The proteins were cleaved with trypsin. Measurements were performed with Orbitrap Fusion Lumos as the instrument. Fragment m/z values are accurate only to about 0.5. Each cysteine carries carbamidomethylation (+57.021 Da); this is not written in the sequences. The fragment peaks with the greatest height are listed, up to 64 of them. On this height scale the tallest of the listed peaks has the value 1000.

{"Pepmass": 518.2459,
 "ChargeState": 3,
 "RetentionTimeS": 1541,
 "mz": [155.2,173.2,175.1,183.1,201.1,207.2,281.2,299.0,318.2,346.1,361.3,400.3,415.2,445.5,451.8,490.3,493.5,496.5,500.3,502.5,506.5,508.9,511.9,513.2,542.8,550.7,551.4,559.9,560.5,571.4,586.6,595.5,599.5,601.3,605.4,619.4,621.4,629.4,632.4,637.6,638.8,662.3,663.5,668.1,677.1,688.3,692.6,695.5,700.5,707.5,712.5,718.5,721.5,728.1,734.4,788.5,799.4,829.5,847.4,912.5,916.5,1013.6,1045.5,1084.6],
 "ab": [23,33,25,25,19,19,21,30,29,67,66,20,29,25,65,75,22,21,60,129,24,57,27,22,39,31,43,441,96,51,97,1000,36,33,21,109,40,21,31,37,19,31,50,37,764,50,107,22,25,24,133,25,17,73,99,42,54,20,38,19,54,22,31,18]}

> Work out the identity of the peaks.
{"173.2": "a2", "175.1": "y1", "183.1": "b2-H2O", "201.1": "b2", "361.3": "y3", "490.3": "y4", "502.5": "y8++", "559.9": "y9++", "586.6": "y10-H2O++", "595.5": "y10++", "601.3": "y5-H2O", "619.4": "y5", "677.1": "y11++", "712.5": "y12++", "734.4": "y6", "847.4": "y7", "1045.5": "b9-H2O"}

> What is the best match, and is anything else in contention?
EAYADRLDEESVR - near certain

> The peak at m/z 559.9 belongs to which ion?
That peak, m/z 559.9, is y9++: the last 9 residues (DRLDEESVR), charge 2+.

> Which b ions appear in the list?
b2.

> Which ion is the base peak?
Ion y10++ is the peak at m/z 595.5: the last 10 residues (ADRLDEESVR), charge 2+.